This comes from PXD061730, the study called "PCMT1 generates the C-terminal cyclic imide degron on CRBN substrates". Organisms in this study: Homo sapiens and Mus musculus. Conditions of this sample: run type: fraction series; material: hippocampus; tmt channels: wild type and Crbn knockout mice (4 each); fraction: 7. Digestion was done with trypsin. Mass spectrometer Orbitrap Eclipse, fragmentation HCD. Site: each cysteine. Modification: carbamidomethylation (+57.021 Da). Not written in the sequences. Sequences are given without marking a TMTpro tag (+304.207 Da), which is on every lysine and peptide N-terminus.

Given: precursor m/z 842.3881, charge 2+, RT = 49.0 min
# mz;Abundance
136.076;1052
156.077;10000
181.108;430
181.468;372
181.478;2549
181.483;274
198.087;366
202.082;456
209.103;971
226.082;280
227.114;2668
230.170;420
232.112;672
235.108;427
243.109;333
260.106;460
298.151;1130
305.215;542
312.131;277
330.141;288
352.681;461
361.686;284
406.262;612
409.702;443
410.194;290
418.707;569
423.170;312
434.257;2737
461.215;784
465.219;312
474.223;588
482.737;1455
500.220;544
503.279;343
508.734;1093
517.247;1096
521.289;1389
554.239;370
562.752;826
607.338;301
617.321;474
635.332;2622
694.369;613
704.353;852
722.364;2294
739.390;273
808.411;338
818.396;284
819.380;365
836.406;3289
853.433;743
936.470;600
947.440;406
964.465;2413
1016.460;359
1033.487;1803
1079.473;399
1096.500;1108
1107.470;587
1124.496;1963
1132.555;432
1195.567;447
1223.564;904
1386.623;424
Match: ESNSNQCVYAAH - almost certain, 99%
Modifications: only the fixed ones
Chemical formula: C63[13C]7H107N19[15N]2O25S
Calculated monoisotopic mass: 1682.7643 Da
Matched intensity: 73%
Bond coverage: 11 of 11
Peptide ends: one end was not made by the enzyme
Stretches of unproven order: none
Annotated peaks:
mz,ion
156.08,y1
227.11,y2
298.15,y3
461.22,y4
434.26,b1
521.29,b2
635.33,b3
722.36,b4
836.41,b5
964.47,b6
1124.50,b7
1223.56,b8
1386.62,b9
209.10,y2-H2O
503.28,b2-H2O
617.32,b3-H2O
704.35,b4-H2O
818.40,b5-H2O
819.38,b5-NH3
947.44,b6-NH3
1107.47,b7-NH3
406.26,a1
607.34,a3
694.37,a4
808.41,a5
936.47,a6
1096.50,a7
1195.57,a8
202.08,SN internal
232.11,CV-CO internal
235.11,YA internal
243.11,NQ internal
260.11,CV internal
312.13,SNQ-H2O internal
330.14,SNQ internal
423.17,CVY internal
136.08,Imm-Y
305.22,intact tag